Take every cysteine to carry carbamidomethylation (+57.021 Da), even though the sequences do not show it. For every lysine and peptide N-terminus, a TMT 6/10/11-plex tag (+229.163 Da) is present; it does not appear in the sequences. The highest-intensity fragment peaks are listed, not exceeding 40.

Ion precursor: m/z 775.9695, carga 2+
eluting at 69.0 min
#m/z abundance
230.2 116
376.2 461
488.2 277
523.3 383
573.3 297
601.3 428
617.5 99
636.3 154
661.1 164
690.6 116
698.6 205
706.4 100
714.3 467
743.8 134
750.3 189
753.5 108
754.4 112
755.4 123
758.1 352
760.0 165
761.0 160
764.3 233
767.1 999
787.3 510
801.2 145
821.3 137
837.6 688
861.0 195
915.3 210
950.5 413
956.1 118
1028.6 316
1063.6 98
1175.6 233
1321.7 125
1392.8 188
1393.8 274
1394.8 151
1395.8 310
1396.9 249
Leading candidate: GSNIISNLFK
How sure: 99%
Modifications: only the fixed ones; Chemical formula: C65[13C]8H121N15[15N]2O19; Cleavages seen: 7 of 9; Order not shown by the fragments: G1-N3
Ions assigned:
376.2	y1 +K
523.3	y2 +F
636.3	y3 +L
750.3	y4 +N
837.6	y5 +S
950.5	y6 +I
1063.6	y7 +I
488.2	b3 +GSN
601.3	b4 +I
714.3	b5 +I
801.2	b6 +S
915.3	b7 +N
1028.6	b8 +L
1175.6	b9 +F
573.3	a4
767.1	parent-H2O²⁺

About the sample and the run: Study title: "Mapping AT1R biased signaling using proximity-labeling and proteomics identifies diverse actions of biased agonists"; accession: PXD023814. Material from Homo sapiens was analysed. Conditions of this sample: material: cells (streptavidin-enriched proximity-labeled proteins); genotype: doxycycline-inducible AT1R-APEX overexpression; extract: biotin-streptavidin enrichment; method: TMT multiplexed labeling, Orbitrap. Proteins were digested with trypsin. How were the ions fragmented? By CID. The fragment scans are low resolution (about ±0.5 m/z).